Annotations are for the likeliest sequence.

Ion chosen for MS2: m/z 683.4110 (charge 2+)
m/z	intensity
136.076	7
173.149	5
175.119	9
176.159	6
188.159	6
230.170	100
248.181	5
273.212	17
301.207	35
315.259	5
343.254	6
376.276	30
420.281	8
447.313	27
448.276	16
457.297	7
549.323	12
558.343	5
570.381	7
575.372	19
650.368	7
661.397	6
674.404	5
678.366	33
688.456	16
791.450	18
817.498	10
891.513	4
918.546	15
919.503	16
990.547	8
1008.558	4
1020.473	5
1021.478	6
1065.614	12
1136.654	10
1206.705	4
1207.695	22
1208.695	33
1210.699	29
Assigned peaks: 376.276 -> y1, 447.313 -> y2, 575.372 -> y3, 688.456 -> y4, 817.498 -> y5, 918.546 -> y6, 1065.614 -> y7, 301.207 -> b1, 448.276 -> b2, 549.323 -> b3, 678.366 -> b4, 791.450 -> b5, 919.503 -> b6, 990.547 -> b7, 558.343 -> y3-NH3, 273.212 -> a1, 420.281 -> a2, 650.368 -> a4, 891.513 -> a6, 674.404 -> precursor-H2O^2+, 230.170 -> whole tag
Matches:
* [TMT6plex]-AFTELQAK[TMT6plex] (99%)
PTMs: a TMT 6/10/11-plex tag on the N-terminus and a TMT 6/10/11-plex tag on K8 | Formula: C57[13C]8H106N12[15N]2O17 | Monoisotopic mass: 1364.8069 Da | Intensity explained: 69% | Taxon: Rattus norvegicus | Observed mass: 1364.807 Da | Order not shown by the fragments: none

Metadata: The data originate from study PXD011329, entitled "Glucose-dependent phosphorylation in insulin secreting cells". Species sampled: Rattus norvegicus. Sample conditions: strain: INS-1E; material: cell lysate; medium: Krebs-Ringer bicarbonate HEPES buffer; multiplexed conditions: high glucose 16.7 mM and low glucose 2.5 mM at 5, 30 and 60 min. Proteolysis: trypsin. Run on LTQ Orbitrap Elite.